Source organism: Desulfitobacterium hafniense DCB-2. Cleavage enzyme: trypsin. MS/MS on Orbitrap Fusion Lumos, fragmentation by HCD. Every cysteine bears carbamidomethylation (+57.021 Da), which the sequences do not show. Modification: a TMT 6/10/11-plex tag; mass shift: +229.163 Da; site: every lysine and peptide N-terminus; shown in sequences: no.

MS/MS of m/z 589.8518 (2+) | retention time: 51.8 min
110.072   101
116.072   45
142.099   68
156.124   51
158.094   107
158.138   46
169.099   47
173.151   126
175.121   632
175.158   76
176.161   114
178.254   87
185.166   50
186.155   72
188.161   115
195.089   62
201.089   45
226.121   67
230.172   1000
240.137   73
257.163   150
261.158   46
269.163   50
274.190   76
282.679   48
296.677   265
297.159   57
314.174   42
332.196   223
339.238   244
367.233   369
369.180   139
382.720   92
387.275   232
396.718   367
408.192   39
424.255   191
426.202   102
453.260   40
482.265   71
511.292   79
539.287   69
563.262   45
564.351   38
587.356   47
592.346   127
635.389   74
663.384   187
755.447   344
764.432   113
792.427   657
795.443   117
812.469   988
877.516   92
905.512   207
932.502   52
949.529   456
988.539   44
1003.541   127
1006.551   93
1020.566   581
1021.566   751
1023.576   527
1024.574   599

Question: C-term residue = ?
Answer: R = arginine.

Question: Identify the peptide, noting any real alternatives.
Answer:
* HGPAAEIVR (confidence 0.99)

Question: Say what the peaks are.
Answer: y1 = 175.121 | y2 = 274.190 | y3 = 387.275 | y5 = 587.356 | y7 = 755.447 | y8 = 812.469 | b1 = 367.233 | b2 = 424.255 | b4 = 592.346 | b4²⁺ = 296.677 | b5 = 663.384 | b5²⁺ = 332.196 | b6 = 792.427 | b6²⁺ = 396.718 | b7 = 905.512 | b7²⁺ = 453.260 | y1-NH3 = 158.094 | y2-NH3 = 257.163 | y8-NH3 = 795.443 | a1 = 339.238 | a4 = 564.351 | a5 = 635.389 | a6 = 764.432 | a7 = 877.516 | internal PA = 169.099 | internal AE = 201.089 | internal GPA = 226.121 | internal PAA = 240.137 | internal GPAA = 297.159 | internal AEI = 314.174 | internal PAAE = 369.180 | internal PAAEI = 482.265 | immonium H = 110.072 | intact tag = 230.172

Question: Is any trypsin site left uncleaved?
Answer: None were missed.

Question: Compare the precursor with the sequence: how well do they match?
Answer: The mass error is +10.2 ppm, as the calculated m/z is 589.8458.

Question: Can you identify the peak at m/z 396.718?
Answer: The signal at m/z 396.718 corresponds to b6²⁺, namely the first 6 residues (HGPAAE), charge 2+.

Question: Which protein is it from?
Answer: RNA binding S1 domain protein (Dhaf_1388, B8G2C6), residues 253 to 261.